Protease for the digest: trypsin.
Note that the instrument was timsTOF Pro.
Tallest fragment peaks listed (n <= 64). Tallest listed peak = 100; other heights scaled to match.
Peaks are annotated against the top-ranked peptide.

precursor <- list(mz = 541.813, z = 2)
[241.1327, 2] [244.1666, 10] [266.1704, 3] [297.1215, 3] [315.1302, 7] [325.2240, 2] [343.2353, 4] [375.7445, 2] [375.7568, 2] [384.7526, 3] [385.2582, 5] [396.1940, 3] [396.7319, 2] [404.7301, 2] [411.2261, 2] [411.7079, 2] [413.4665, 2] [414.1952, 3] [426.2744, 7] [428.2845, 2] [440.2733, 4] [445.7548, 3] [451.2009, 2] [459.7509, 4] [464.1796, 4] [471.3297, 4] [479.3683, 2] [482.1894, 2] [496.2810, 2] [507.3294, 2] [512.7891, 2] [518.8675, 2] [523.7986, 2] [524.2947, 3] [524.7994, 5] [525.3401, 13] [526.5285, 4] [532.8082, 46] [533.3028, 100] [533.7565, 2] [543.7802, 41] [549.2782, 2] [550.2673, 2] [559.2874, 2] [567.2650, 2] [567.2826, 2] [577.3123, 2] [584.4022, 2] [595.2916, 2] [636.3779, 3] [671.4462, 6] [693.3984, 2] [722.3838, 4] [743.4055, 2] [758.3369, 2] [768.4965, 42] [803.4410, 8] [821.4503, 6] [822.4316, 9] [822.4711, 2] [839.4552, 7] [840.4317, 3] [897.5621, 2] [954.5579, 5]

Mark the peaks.
244.1666 y2; 343.2353 y3; 471.3297 y4; 671.4462 y6; 768.4965 y7; 384.7526 y7++; 954.5579 y9; 315.1302 b3; 839.4552 b8; 325.2240 y3-H2O; 375.7445 y7-H2O++; 440.2733 y8-H2O++; 297.1215 b3-H2O; 482.1894 b5-NH3; 722.3838 b7-H2O; 821.4503 b8-H2O; 822.4316 b8-NH3; 411.2261 b8-H2O++; 459.7509 b9-H2O++; 532.8082 precursor-H2O++; 533.3028 precursor-NH3++; 426.2744 int. PSLK; 428.2845 int. SLKV; 525.3401 int. PSLKV

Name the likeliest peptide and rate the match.
QGEPSLKVPK
ID confidence: almost certain, 99%
Close rivals: -